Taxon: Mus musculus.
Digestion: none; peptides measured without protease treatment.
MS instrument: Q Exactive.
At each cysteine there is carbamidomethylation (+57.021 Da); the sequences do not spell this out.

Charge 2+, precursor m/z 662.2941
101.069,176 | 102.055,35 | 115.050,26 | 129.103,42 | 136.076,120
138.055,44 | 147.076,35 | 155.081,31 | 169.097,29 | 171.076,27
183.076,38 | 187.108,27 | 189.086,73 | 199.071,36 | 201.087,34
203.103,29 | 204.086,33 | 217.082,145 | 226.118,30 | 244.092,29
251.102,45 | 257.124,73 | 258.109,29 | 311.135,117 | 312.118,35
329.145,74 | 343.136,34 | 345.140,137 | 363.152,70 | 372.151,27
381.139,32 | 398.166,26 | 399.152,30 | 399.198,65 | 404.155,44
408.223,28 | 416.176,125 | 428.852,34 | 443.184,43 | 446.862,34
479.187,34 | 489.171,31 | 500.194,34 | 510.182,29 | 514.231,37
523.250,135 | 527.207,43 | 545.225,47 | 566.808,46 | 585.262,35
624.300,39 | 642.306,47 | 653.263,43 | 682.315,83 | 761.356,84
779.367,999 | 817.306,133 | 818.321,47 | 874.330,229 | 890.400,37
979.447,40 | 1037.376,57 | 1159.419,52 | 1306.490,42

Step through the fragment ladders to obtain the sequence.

The precursor, m/z 662.2941 with charge state 2+, has neutral mass 1322.574 Da.

y-ion series, C-terminus onward, starting at 19.018 (water plus a proton):
y2 257.124: +238.106 = possibly H + T (order not shown)
y3 372.151: +115.027 = D
y4 443.184: +71.033 = A
y5 514.231: +71.047 = A
y6 585.262: +71.031 = A
y7 682.315: +97.053 = P
y8 779.367: +97.052 = P
y10 979.447: +200.080 = possibly A + E (order not shown)
From the last y ion to the intact peptide (MH+): 344.13 = an unresolved gap

b-ion ladder, read starting at the N-terminus, from a single proton (1.007):
b2 217.082: +216.075 = possibly D + T, or E + S (order not shown)
b3 345.140: +128.058 = Q
b4 416.176: +71.036 = A

Given the precursor mass, the b ion at 416.176 and the y ion at 779.367 break bonds that are 129.05 apart: E

What the steps support is [gap 216.075]QAEPPAAAD[gap 238.106]; they leave the rest open.

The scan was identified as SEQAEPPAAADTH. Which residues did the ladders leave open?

Gap 216.075 -> SE (216.075)
Gap 238.106 -> TH (238.107)
Peptide mass: 1322.574 Da (calculated).

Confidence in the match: very high
Fragment assignments: y8 (779.367) | b2 (217.082) | b3 (345.140) | int. PPAAAD (523.250) | b4 (416.176) | int. EQA-H2O (311.135) | y8-H2O (761.356) | y7 (682.315) | int. EQA (329.145) | y2 (257.124) | a2 (189.086) | b5-H2O (527.207) | y4 (443.184) | y10 (979.447) | int. AE-H2O (183.076) | y9-H2O (890.400) | y5 (514.231) | b2-H2O (199.071) | Imm-E (102.055) | y6 (585.262) | int. AE (201.087) | b4-NH3 (399.152) | int. PA (169.097) | int. EQ (258.109) | int. PPAAA (408.223) | y3 (372.151) | b4-H2O (398.166)